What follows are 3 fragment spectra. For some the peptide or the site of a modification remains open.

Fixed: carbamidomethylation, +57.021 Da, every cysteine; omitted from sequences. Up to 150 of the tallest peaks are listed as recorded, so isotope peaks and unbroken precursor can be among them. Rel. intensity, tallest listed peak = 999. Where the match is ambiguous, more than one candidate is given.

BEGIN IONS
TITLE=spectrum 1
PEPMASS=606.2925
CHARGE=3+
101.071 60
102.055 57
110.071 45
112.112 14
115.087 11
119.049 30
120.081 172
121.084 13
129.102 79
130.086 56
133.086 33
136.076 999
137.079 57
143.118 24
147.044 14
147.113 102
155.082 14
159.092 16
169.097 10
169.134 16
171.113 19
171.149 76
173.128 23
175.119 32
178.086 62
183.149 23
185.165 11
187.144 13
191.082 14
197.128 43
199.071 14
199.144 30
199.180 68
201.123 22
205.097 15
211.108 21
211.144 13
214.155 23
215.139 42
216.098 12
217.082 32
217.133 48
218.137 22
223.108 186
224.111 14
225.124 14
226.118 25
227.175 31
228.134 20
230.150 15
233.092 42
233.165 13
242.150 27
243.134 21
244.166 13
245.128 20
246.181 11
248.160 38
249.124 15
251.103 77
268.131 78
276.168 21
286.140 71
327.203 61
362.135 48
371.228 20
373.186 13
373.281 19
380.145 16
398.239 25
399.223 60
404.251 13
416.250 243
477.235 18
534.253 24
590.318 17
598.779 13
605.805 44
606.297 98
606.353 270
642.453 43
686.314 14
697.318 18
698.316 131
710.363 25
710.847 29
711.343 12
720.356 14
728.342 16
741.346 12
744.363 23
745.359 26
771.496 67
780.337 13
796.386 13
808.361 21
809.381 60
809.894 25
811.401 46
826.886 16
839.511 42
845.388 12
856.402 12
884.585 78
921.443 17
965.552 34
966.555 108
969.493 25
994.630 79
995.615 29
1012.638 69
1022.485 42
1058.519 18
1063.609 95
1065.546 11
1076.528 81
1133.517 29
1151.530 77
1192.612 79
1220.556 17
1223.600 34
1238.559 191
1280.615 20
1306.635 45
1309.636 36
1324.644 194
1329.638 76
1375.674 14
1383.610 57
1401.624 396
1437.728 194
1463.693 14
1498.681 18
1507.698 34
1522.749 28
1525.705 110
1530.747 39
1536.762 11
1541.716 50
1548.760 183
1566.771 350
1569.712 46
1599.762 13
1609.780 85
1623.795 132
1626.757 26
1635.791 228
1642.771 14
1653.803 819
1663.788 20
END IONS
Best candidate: no peptide assigned

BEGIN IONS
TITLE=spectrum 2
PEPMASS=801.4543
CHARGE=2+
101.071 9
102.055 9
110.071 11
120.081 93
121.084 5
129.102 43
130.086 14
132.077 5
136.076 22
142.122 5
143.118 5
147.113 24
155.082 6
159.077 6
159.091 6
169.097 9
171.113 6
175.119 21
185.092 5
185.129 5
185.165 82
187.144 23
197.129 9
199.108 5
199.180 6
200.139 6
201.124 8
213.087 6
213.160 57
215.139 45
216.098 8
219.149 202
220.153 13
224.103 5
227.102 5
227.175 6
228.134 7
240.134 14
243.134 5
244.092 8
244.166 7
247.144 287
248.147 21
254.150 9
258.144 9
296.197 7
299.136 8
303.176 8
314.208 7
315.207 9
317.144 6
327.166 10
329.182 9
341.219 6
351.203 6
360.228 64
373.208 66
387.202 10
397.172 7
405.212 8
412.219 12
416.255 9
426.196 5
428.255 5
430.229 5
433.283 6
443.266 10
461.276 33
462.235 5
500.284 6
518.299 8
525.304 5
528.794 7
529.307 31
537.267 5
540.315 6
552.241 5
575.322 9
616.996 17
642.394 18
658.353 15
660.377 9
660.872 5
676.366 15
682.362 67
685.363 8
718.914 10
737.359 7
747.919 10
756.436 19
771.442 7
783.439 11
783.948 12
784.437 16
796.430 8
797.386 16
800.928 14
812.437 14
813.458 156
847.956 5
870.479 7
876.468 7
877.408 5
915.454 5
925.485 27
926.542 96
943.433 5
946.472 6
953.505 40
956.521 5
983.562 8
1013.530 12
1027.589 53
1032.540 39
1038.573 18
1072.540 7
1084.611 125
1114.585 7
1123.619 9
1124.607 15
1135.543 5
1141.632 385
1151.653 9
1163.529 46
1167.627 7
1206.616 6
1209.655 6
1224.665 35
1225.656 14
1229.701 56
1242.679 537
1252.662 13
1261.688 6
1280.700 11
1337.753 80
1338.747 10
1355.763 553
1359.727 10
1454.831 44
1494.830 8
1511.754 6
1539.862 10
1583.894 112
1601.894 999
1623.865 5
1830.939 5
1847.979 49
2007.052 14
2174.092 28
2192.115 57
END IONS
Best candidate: none found

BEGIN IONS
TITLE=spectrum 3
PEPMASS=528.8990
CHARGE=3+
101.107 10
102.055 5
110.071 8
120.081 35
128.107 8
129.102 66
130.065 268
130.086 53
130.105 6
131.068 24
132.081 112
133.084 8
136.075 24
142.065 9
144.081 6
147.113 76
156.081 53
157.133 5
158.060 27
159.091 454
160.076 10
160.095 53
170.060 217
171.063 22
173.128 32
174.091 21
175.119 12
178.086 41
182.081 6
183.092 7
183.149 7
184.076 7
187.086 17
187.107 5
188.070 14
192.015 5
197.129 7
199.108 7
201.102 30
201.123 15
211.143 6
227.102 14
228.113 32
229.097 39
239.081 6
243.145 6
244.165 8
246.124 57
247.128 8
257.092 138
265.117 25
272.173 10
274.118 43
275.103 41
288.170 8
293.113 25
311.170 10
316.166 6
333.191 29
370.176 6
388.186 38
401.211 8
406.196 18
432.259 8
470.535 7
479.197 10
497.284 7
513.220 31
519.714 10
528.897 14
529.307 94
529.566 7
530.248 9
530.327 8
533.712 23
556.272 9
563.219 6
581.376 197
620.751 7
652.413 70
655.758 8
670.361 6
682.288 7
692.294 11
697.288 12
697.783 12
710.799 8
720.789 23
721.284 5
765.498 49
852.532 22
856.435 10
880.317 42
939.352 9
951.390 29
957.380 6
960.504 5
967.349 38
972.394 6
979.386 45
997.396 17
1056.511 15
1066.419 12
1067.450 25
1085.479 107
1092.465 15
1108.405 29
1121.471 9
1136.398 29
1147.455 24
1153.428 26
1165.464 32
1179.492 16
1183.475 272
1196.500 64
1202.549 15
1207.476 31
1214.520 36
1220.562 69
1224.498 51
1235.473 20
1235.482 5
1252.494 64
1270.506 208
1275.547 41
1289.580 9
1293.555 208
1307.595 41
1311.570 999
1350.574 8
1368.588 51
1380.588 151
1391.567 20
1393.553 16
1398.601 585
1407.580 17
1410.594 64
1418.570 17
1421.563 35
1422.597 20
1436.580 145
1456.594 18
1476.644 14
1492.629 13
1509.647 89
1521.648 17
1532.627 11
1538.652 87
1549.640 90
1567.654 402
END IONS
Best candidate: WSGASDM[Oxidation]SIDLSGDK (confidence 0.50)
Fragment assignments: 101.107 imm(K), 129.102 y1-H2O, 130.086 y1-NH3, 130.105 y1-H2O isotope, 147.113 y1, 159.091 imm(W), 160.095 imm(W) isotope, 246.124 a2, 247.128 a2 isotope, 274.118 b2, 388.186 y4-H2O, 406.196 y4, 528.897 precursor+++, 951.390 b9, 1066.419 b10, 1179.492 b11, 1293.555 y13-H2O, 1311.570 y13, 1380.588 y14-H2O, 1398.601 y14

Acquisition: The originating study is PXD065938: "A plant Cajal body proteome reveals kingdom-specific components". The sample is from Nicotiana benthamiana. Proteins were proteolysed with trypsin. Peaks come from MaxQuant's processed lists, in which most multiply charged fragments are given as 1+.